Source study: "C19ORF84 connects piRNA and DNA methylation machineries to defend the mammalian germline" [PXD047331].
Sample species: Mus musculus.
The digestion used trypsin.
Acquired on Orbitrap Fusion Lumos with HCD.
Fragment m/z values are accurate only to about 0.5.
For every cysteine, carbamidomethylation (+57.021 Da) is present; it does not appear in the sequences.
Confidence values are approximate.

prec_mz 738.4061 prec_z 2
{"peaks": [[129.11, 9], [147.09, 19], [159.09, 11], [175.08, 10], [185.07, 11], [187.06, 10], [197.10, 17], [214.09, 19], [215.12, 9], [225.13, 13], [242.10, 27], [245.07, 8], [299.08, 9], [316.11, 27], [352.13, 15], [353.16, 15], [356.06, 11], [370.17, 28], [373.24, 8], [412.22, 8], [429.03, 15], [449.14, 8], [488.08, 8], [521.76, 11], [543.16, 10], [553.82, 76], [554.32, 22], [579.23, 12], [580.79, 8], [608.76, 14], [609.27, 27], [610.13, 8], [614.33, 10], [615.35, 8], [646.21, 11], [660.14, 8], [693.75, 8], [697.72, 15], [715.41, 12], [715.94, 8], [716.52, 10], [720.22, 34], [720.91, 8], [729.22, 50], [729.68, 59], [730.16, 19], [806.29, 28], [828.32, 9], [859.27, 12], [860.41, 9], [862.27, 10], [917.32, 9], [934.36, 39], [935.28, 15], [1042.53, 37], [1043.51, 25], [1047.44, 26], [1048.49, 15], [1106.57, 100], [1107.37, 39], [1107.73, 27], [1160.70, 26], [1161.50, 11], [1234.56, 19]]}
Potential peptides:
  QLQPM(ox)FTLQVVR (prob. 99%)
Formula: C66H110N18O18S
Calculated monoisotopic mass: 1474.7966 Da
Mass error: +0.7 ppm
Bonds covered: 5 of 11
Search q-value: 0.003
Source protein: Vang-like protein 1 (Vangl1, Q80Z96)
Identified fragments:
* 175.08 = y1 +R
* 373.24 = y3 +VV
* 715.41 = y6 +TLQ
* 1106.57 = y9 +PM(ox)F
* 553.82 = y9++
* 1234.56 = y10 +Q
* 242.10 = b2 +QL
* 370.17 = b3 +Q
* 225.13 = b2-NH3
* 352.13 = b3-H2O
* 353.16 = b3-NH3
* 449.14 = b4-H2O
* 214.09 = a2
* 614.33 = y5 or b5
* 862.27 = b7 or y7
* 729.68 = parent-H2O++